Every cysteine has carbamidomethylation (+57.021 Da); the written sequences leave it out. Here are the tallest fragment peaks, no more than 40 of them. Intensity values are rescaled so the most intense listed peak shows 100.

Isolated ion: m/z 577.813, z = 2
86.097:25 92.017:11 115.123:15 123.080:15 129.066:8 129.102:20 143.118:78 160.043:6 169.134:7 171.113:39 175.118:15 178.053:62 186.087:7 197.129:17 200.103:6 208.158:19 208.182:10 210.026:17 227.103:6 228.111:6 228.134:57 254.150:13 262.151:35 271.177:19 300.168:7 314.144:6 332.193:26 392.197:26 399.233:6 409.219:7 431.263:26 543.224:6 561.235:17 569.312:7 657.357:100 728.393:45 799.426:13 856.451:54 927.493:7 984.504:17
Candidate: GLGAGAAPEVGQK, 0.99
Modified residues: none
Calculated monoisotopic mass: 1153.6091 Da
Share of listed intensity explained: 61%
Bond coverage: 8 of 12
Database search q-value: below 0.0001
Protein's organism: Amycolatopsis mediterranei
Stretches of unproven order: G1-L2, P8-E9, G11-K13
Ion assignments:
* 332.193 = y3
* 431.263 = y4
* 657.357 = y6
* 728.393 = y7
* 799.426 = y8
* 856.451 = y9
* 927.493 = y10
* 984.504 = y11
* 171.113 = b2
* 228.134 = b3
* 129.102 = y1-H2O
* 409.219 = b6-H2O
* 143.118 = a2
* 129.066 = GA internal
* 186.087 = GQ internal
* 200.103 = AGA internal
* 227.103 = PE internal
* 86.097 = imm. L/I

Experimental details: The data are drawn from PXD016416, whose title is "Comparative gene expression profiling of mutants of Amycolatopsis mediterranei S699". Derived from Amycolatopsis mediterranei S699. Conditions of this sample: material: cells. Proteins were cut into peptides with trypsin. Spectrometer: Q Exactive.